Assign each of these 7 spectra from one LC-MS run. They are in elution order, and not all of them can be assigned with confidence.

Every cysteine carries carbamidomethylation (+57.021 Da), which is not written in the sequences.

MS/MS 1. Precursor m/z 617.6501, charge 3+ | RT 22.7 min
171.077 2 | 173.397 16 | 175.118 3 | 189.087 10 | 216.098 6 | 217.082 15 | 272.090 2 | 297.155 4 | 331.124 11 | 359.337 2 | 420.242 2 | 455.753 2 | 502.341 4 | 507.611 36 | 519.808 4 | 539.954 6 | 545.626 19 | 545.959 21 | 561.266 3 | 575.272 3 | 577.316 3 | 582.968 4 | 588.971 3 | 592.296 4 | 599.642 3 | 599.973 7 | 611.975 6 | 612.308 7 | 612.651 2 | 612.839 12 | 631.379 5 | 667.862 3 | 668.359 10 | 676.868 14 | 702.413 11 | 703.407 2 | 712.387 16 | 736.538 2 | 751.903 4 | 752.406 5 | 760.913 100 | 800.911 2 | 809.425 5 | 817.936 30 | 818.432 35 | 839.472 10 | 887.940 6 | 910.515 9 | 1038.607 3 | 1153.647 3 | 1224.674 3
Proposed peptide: SQ[Deamidated]NPAQADKAHAEITLR [likely]; else SQN[Deamidated]PAQADKAHAEITLR [unlikely]
The peaks do not settle the modification site.
From protein: Ribosome hibernation promoting factor (hpf, A0A0D8FUW9); Precursor neutral mass: 1849.928 Da
Annotated peaks for the leading candidate:
175.12 → y1
189.09 → a2
217.08 → b2
297.16 → internal-PAQ
331.12 → b3
420.24 → y7(2+)
455.75 → y8(2+)
502.34 → y4
507.61 → y14(3+)
519.81 → y9(2+)
545.63 → y15(3+)
545.96 → y15(3+) M+1
575.27 → b11(2+)
577.32 → y10(2+)
611.98 → p-NH3(3+)
612.31 → p-NH3(3+) M+1
612.84 → y11(2+)
631.38 → y5
667.86 → y12-H2O(2+)
668.36 → y12-NH3(2+)
676.87 → y12(2+)
702.41 → y6
712.39 → y13(2+)
751.90 → y14-H2O(2+)
752.41 → y14-NH3(2+)
760.91 → y14(2+)
809.43 → y15-NH3(2+)
817.94 → y15(2+)
818.43 → y15(2+) M+1
839.47 → y7
910.52 → y8
1038.61 → y9
1153.65 → y10
1224.67 → y11

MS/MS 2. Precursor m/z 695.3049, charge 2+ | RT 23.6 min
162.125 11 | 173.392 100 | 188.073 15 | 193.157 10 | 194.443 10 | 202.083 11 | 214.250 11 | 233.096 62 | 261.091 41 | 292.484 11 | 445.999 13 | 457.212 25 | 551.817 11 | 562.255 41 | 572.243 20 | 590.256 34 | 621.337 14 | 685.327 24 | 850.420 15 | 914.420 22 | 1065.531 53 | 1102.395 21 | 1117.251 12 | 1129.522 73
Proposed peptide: MEGGTTQLDYM[Oxidation]K [probable]
Mods: oxidation on M11; Elemental formula: C57H92N14O22S2; Calculated monoisotopic mass: 1388.5952 Da; Matched intensity: 49%; Backbone bonds with an ion: 5 of 11; From protein: Leucine-binding protein domain-containing protein (FEAC_21700, A0A0D8FSZ8); Precursor neutral mass: 1388.595 Da
Annotated peaks:
233.10 → a2
261.09 → b2
457.21 → y3
572.24 → y4
685.33 → y5
914.42 → y7
1065.53 → y10-CH4SO
1129.52 → y10

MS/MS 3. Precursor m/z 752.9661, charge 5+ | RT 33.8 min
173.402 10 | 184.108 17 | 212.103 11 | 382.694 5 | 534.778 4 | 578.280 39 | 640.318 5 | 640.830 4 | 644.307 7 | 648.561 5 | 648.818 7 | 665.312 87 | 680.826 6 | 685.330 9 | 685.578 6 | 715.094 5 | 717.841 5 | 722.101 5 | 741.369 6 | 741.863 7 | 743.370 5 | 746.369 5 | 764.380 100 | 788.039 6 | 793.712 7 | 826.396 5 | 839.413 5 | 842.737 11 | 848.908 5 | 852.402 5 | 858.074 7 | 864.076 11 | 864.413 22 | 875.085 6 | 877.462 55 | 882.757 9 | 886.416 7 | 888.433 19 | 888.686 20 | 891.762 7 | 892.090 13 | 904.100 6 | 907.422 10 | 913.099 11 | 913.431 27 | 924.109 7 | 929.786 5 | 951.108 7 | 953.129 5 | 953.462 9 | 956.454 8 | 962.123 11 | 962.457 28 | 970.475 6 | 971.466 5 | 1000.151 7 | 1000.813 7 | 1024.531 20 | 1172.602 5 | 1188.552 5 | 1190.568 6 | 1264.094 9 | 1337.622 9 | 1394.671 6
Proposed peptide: NPPAGSYHLGTIAMANTGKPHSN[Deamidated]GSQFFIVSGTSGEK [possible]; else NPPAGSYHLGTIAMANTGKPHSNGSQ[Deamidated]FFIVSGTSGEK [unlikely]
The peaks do not settle the modification site.
Precursor neutral mass: 3759.794 Da
Annotated peaks for the leading candidate:
184.11 → a2
212.10 → b2
382.69 → y8(2+)
578.28 → y6
665.31 → y7
685.33 → y13-NH3(2+)
741.37 → b15(2+)
746.37 → y8-H2O
764.38 → y8
848.91 → b17(2+)
864.08 → b26(3+)
864.41 → b26(3+) M+1
877.46 → y9
913.10 → b27(3+)
913.43 → b27(3+) M+1
962.12 → b28(3+)
962.46 → b28(3+) M+1
1024.53 → y10

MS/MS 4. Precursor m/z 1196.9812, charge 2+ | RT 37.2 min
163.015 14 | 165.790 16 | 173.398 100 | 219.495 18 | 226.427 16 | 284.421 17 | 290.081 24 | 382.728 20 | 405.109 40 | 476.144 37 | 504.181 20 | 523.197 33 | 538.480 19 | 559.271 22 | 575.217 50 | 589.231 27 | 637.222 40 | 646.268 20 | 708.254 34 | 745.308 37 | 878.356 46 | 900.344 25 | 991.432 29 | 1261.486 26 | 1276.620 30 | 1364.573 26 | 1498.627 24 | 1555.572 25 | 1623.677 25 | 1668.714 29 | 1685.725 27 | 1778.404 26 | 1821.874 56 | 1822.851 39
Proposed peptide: YCAQTFEENGDSLGIACEN[Deamidated]VD [probable]
Mods: deamidation on N19; Elemental formula: C98H145N25O41S2; Calculated monoisotopic mass: 2391.9471 Da; Matched intensity: 40%; Backbone bonds with an ion: 7 of 20; From protein: Uncharacterized protein (FEAC_20400, A0A0D8FSB6); Precursor neutral mass: 2391.948 Da
Annotated peaks:
405.11 → internal-CEN[Deamidated]
476.14 → internal-ACEN[Deamidated]
504.18 → internal-CEN[Deamidated]V
523.20 → b4
637.22 → y5
708.25 → y6
878.36 → y8
900.34 → b7
991.43 → y9
1364.57 → y13
1555.57 → b14-NH3
1668.71 → b15-NH3
1685.73 → b15

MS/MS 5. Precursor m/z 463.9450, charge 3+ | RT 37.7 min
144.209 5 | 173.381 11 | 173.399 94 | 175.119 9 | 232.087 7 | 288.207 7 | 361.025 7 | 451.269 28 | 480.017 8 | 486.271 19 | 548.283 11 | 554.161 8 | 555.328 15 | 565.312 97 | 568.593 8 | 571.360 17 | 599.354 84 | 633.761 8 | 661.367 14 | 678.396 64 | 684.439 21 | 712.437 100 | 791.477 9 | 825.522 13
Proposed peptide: LRDTLLLNYLR [confident]
Mods: none; Elemental formula: C63H108N18O17; Calculated monoisotopic mass: 1388.8140 Da; Matched intensity: 74%; Backbone bonds with an ion: 7 of 10; From protein: biotin--[biotin carboxyl-carrier protein] ligase (birA, A0A0D8FXV8); Precursor neutral mass: 1388.813 Da
Annotated peaks:
175.12 → y1
288.21 → y2
451.27 → y3
486.27 → b4
548.28 → y4-NH3
565.31 → y4
571.36 → a5
599.35 → b5
661.37 → y5-NH3
678.40 → y5
684.44 → a6
712.44 → b6
791.48 → y6
825.52 → b7

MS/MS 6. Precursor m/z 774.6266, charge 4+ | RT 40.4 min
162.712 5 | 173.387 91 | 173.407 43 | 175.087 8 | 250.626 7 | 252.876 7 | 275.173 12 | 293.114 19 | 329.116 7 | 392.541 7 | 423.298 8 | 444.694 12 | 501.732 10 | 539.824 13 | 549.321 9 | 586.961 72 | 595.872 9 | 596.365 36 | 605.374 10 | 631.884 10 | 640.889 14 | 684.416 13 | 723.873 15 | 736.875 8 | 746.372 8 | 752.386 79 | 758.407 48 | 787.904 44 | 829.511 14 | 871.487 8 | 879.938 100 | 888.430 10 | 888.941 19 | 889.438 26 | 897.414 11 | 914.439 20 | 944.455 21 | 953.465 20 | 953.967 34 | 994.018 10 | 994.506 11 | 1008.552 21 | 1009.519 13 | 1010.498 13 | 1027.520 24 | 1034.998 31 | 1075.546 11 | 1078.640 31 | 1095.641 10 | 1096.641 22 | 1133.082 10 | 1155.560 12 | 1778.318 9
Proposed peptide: ANGSIANASGALYEW[Oxidation]AGGYAFHLPTVADAGK [possible]
Precursor neutral mass: 3094.477 Da
Annotated peaks:
275.17 → y3
293.11 → internal-YE
723.87 → y14(2+)
752.39 → y15(2+)
758.41 → y8
787.90 → y16(2+)
871.49 → y9
879.94 → y17-H2O(2+)
888.94 → y17(2+)
889.44 → y17(2+) M+1
897.41 → b11-NH3
914.44 → b11
944.46 → y18-H2O(2+)
953.47 → y18(2+)
953.97 → y18(2+) M+1
1008.55 → y10
1009.52 → b12-H2O
1010.50 → b12-NH3
1027.52 → b12
1035.00 → y19(2+)
1155.56 → y22(2+)

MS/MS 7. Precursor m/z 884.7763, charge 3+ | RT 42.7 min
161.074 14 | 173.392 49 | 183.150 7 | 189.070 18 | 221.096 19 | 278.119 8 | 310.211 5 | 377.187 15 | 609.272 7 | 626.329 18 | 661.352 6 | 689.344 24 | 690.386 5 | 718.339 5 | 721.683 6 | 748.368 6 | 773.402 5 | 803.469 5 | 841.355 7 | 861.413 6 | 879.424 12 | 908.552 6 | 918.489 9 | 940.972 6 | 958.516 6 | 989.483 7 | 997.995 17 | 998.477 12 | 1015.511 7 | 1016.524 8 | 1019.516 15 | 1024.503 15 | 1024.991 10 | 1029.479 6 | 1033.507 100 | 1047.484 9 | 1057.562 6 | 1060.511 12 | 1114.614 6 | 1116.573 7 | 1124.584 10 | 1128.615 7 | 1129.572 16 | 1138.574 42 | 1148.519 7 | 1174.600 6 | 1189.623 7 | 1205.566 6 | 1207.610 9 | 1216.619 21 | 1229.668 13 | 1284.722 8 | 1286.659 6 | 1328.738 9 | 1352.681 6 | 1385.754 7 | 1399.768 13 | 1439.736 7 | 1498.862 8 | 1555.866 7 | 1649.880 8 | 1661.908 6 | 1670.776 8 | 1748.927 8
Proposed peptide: FAGSTYSYGITGLSGAHPLNAPIVGMA [probable]
Mods: none; Elemental formula: C120H182N30O36S; Calculated monoisotopic mass: 2651.3054 Da; Matched intensity: 48%; Backbone bonds with an ion: 10 of 26; From protein: SCP domain-containing protein (FEAC_26540, A0A0D8FR53); Precursor neutral mass: 2651.307 Da
Annotated peaks:
161.07 → internal-GM-CO
189.07 → internal-GM
221.10 → y2
278.12 → y3
310.21 → internal-PIV
377.19 → y4
609.27 → b6-H2O
940.97 → b19(2+)
989.48 → b20-NH3(2+)
998.00 → b20(2+)
1024.50 → b21-H2O(2+)
1024.99 → b21-NH3(2+)
1029.48 → b10-H2O
1033.51 → b21(2+)
1047.48 → b10
1129.57 → b23-H2O(2+)
1138.57 → b23(2+)
1148.52 → b11
1205.57 → b12
1207.61 → b25-H2O(2+)
1216.62 → b25(2+)
1670.78 → b17

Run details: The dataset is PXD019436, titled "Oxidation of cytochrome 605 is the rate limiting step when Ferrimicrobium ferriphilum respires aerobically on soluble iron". The specimen is from Ferrimicrobium acidiphilum DSM 19497. Experimental condition: run type: fraction series; strain: DSM 19497; material: cells; fraction: basic reverse phase fraction 04. Digestion enzyme: trypsin. Instrument: Orbitrap Fusion; fragmentation: HCD.